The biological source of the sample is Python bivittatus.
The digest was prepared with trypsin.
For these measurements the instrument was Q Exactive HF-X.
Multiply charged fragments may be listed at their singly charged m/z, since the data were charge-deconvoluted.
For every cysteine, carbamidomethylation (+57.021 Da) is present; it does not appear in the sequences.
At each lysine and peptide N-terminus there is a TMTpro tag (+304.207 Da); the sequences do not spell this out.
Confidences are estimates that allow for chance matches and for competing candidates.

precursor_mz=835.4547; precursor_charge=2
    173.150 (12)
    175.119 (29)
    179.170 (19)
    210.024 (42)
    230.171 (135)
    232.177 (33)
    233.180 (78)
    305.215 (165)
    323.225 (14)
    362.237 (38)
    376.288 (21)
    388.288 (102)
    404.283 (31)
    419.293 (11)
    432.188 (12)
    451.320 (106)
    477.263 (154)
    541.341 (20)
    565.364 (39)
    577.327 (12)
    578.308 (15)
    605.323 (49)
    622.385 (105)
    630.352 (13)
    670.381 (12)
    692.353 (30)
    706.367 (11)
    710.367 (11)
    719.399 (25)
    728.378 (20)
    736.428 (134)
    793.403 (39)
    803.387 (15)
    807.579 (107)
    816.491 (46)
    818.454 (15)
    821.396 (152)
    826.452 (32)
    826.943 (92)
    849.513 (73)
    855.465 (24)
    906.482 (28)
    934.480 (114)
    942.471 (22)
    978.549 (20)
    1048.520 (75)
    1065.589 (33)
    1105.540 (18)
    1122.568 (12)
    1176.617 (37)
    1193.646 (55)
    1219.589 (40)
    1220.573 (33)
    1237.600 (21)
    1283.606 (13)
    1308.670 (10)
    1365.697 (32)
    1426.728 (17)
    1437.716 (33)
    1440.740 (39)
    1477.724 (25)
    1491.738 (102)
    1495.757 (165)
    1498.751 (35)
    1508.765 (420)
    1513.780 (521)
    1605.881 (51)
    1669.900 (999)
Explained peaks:
451.320	y1 +K
565.364	y2 +N
622.385	y3 +G
736.428	y4 +N
849.513	y5 +I
978.549	y6 +E
1065.589	y7 +S
1193.646	y8 +Q
1308.670	y9 +D
362.237	b1 +G
477.263	b2 +D
605.323	b3 +Q
692.353	b4 +S
821.396	b5 +E
934.480	b6 +I
1048.520	b7 +N
1105.540	b8 +G
1219.589	b9 +N
719.399	y4-NH3
1176.617	y8-NH3
803.387	b5-H2O
577.327	a3
793.403	a5
906.482	a6
826.452	prec-H2O^2
826.943	prec-NH3^2
1669.900	prec
305.215	cleaved tag
Matches:
* GDQSEINGNK (99%)
PTMs: only the fixed ones | Error: +1.2 ppm | Intensity explained: 53% | Species: Python bivittatus | Stretches of unproven order: none